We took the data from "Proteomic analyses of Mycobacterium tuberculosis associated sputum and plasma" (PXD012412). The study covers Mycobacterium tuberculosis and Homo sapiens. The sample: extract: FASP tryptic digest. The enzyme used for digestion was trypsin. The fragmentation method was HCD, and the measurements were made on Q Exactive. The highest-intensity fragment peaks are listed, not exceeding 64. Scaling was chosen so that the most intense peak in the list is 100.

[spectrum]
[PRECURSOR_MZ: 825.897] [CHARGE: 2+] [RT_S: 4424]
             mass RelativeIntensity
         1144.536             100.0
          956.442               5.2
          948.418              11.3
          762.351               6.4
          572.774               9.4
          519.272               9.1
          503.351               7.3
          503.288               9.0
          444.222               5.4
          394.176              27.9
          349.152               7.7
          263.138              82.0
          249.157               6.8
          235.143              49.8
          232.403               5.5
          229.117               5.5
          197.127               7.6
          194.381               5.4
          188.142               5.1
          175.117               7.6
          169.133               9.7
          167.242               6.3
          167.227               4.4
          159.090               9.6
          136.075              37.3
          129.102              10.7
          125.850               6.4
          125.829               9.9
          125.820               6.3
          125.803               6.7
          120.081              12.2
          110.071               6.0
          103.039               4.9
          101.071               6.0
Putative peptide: YVMLPVADQDQCIR 0.99
Elemental formula: C71H115N19O22S2
Calculated monoisotopic mass: 1649.7905 Da
Bond coverage: 7 of 13
Organism: Homo sapiens
Order not fixed by the main ion series: Y1-V2, P5-V6, A7-D8, Q9-D10, Q11-I13
Explained peaks: 101.07 Q immonium; 136.08 Y immonium; 169.13 int PV-CO; 175.12 y1+; 197.13 int PV; 235.14 a2+; 263.14 b2+; 394.18 b3+; 519.27 y4+; 572.77 y10++; 762.35 y6+; 948.42 y8+; 1144.54 y10+